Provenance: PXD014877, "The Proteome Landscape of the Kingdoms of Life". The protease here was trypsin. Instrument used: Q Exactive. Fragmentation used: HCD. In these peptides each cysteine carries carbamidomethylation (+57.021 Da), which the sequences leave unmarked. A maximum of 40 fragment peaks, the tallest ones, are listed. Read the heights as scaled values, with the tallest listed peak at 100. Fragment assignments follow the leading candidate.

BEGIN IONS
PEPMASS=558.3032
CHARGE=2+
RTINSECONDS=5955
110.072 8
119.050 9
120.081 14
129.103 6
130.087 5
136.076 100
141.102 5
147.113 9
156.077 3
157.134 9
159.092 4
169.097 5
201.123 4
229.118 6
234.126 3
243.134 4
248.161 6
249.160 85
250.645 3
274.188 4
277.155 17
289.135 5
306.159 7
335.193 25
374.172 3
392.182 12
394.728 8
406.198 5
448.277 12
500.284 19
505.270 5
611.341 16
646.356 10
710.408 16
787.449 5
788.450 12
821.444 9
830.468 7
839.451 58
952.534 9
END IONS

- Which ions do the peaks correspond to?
  y1-H2O 129.103
y1-NH3 130.087
Imm-Y 136.076
y1 147.113
int. IS 201.123
int. EV 229.118
int. IE 243.134
y2 248.161
a2 249.160
b2 277.155
y3 335.193
int. EVY-H2O 374.172
int. EVY 392.182
b3 406.198
y4 448.277
b4 505.270
y5 611.341
y6 710.408
y7-H2O 821.444
y7 839.451
y8 952.534

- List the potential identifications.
  YIEVYISTK, probability 99%